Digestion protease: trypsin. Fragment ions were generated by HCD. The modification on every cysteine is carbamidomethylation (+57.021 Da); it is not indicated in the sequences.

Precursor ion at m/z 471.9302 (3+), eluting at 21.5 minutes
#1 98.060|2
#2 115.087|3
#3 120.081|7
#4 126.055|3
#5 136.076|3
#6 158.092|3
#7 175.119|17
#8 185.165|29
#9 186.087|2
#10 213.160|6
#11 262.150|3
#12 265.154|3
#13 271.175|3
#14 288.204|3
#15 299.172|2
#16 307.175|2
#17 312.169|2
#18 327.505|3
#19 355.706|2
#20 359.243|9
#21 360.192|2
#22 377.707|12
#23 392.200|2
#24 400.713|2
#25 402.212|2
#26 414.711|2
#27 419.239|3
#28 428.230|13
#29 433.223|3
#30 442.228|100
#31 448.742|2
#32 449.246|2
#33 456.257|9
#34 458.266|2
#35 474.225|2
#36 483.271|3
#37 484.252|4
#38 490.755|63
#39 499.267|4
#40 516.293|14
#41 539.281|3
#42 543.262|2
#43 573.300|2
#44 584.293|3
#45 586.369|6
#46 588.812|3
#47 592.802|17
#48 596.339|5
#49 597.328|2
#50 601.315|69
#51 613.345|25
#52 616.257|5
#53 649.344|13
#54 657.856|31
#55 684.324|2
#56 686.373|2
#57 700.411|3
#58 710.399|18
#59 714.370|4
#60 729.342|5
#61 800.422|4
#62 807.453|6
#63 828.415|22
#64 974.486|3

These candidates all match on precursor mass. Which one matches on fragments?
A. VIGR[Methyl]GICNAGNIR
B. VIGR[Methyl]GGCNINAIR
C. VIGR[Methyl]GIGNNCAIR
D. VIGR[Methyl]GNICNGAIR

The answer is VIGR[Methyl]GGCNINAIR, option B. Matched b and y ion counts: 6 for A, 12 for B, 7 for C and 8 for D.

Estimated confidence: high
Peak annotations: y1 = 175.119, y2 = 288.204, y3 = 359.243, y5 = 586.369, y6 = 700.411, y9 = 974.486, y11++ = 601.315, y12++ = 657.856, b2 = 213.160, b7 = 714.370, b8 = 828.415, b8++ = 414.711, y1-NH3 = 158.092, y2-NH3 = 271.175, y4-NH3 = 456.257, y11-NH3++ = 592.802, y12-NH3++ = 649.344, a2 = 185.165, a7 = 686.373, a8 = 800.422, int. NA = 186.087, int. INA = 299.172